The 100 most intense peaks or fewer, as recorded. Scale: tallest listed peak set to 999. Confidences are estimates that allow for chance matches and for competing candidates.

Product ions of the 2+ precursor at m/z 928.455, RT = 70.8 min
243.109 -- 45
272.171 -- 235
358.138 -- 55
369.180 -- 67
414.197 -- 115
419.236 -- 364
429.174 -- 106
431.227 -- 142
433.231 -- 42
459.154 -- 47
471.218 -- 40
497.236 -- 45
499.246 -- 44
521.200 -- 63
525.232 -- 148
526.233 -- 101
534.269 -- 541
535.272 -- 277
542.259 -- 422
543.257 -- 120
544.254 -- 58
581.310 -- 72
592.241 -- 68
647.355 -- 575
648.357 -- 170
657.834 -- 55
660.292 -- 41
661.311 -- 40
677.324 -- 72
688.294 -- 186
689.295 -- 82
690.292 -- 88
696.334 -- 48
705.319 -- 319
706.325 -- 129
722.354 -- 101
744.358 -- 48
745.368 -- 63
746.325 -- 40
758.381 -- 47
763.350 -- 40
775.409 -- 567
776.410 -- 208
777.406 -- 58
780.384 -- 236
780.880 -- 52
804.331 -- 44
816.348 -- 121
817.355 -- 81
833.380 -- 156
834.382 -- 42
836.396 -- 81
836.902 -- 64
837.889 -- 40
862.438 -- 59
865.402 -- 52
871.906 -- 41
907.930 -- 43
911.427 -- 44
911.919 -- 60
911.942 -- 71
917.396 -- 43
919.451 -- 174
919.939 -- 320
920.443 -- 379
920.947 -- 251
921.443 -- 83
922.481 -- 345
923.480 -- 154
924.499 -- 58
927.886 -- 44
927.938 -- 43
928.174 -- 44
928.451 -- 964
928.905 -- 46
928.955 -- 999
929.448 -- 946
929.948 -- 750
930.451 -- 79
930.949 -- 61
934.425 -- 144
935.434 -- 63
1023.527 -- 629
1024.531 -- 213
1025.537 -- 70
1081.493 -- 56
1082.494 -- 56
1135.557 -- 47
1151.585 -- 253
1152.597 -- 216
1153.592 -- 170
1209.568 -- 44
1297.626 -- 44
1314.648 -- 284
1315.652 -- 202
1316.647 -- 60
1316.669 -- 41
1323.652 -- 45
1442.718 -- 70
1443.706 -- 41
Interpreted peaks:
- internal NQ, 243.109
- y2, 272.171
- internal DNQ, 358.138
- b4, 414.197
- y3, 419.236
- internal ADNQ, 429.174
- internal DNQY, 521.200
- b5-NH3, 525.232
- b5-NH3 isotope, 526.233
- y4, 534.269
- y4 isotope, 535.272
- b5, 542.259
- b5 isotope, 543.257
- y5, 647.355
- y5 isotope, 648.357
- y10^2, 657.834
- a6, 677.324
- b6-NH3, 688.294
- b6-NH3 isotope, 689.295
- b6, 705.319
- b6 isotope, 706.325
- y6-NH3, 758.381
- y6, 775.409
- y6 isotope, 776.410
- b7-NH3, 816.348
- b7-NH3 isotope, 817.355
- b7, 833.380
- b7 isotope, 834.382
- y13^2, 836.396
- y13^2 isotope, 836.902
- y14^2, 871.906
- b8-NH3, 917.396
- parent-H2O^2, 919.451
- parent-NH3^2, 919.939
- parent-NH3^2 isotope, 920.443
- parent-NH3^2 2nd isotope, 920.947
- parent-NH3^2 3rd isotope, 921.443
- y7, 922.481
- y7 isotope, 923.480
- parent^2, 928.451
- parent^2 isotope, 928.955
- b8, 934.425
- b8 isotope, 935.434
- y8, 1023.527
- y8 isotope, 1024.531
- y8 2nd isotope, 1025.537
- b9, 1081.493
- b9 isotope, 1082.494
- y9, 1151.585
- y9 isotope, 1152.597
- y9 2nd isotope, 1153.592
- b10, 1209.568
- y10-NH3, 1297.626
- y10, 1314.648
- y10 isotope, 1315.652
- y10 2nd isotope, 1316.647
- y11, 1442.718
Best hit: LADNQYQTFQIDFPR
ID confidence: near certain
Theoretical neutral mass: 1854.8901 Da | Intensity explained: 74% | Bonds covered: 12 of 14 | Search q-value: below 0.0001 | Precursor neutral mass: 1854.895 Da

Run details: The biological material was derived from Adineta vaga. Conditions of this sample: material: whole animal soluble protein extract. Protease used: trypsin. MS instrument: timsTOF Pro.